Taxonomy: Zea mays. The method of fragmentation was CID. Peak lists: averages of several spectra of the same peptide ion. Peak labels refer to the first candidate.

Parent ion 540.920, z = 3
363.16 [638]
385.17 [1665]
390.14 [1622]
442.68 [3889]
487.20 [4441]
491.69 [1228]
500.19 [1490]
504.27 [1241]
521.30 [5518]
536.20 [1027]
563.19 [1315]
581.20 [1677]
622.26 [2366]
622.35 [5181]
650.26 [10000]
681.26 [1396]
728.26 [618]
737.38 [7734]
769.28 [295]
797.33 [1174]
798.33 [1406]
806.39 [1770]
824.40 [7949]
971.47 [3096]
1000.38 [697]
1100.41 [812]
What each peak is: y4 at 521.30, y5 at 622.35, y6 at 737.38, y7 at 824.40, y8 at 971.47, b4 at 487.20, b5 at 650.26, b6 at 797.33, b7^2+ at 442.68, b8^2+ at 500.19, b9 at 1100.41, b11^2+ at 681.26, y4-NH3 at 504.27, y7-H2O at 806.39, a5 at 622.26, internal TFN at 363.16, internal HHD at 390.14
Suggested sequence: PHHDYFSDTFNLK, high
Modifications: none
Chemical formula: C75H101N19O22
Monoisotopic mass: 1619.7369 Da
Cleavages seen: 7 of 12